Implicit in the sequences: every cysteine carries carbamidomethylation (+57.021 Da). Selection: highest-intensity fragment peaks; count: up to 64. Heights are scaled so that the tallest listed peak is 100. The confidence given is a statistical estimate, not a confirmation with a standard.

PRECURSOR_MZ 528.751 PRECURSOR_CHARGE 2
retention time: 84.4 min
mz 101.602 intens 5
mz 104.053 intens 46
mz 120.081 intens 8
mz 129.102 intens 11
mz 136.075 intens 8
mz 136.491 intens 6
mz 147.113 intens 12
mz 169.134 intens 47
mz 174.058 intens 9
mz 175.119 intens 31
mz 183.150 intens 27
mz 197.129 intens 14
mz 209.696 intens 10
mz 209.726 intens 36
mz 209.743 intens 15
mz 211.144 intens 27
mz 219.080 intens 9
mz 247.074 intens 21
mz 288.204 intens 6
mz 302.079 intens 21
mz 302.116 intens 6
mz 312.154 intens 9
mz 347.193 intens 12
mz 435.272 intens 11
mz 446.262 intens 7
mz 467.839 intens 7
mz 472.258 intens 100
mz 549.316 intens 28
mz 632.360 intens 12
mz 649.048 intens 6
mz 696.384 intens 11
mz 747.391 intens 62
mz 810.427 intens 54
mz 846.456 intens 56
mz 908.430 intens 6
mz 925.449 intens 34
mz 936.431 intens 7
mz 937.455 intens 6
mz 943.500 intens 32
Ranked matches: {"MDNFNFLR": "firm"}
Modified residues: none | Formula: C47H69N13O13S | Calculated monoisotopic mass: 1055.4859 Da | Explained intensity: 32% | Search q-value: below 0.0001 | Protein match: UDP-N-acetylenolpyruvoylglucosamine reductase (murB, A0A3Q8CKL9) | Location: 204-211 | Species: Liquorilactobacillus hordei | Precursor neutral mass: 1055.487 Da
Ion assignments: imm. M (104.053) | imm. F (120.081) | y1 (175.119) | a2 (219.080) | b2 (247.074) | y2 (288.204) | y3 (435.272) | y4 (549.316) | y5 (696.384) | y6 (810.427) | y7-NH3 (908.430) | y7 (925.449)

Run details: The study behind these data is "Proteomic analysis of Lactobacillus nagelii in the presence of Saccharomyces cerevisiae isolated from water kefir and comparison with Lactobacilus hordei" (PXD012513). Experimental condition: organism: Liquorilactobacillus hordei; strain: TMW 1.1822; material: whole culture cells; treatment: none (single culture); time: 10 hour; medium: water kefir medium. The digest was prepared with trypsin. Fragment spectra were generated by HCD and measured on Q Exactive HF.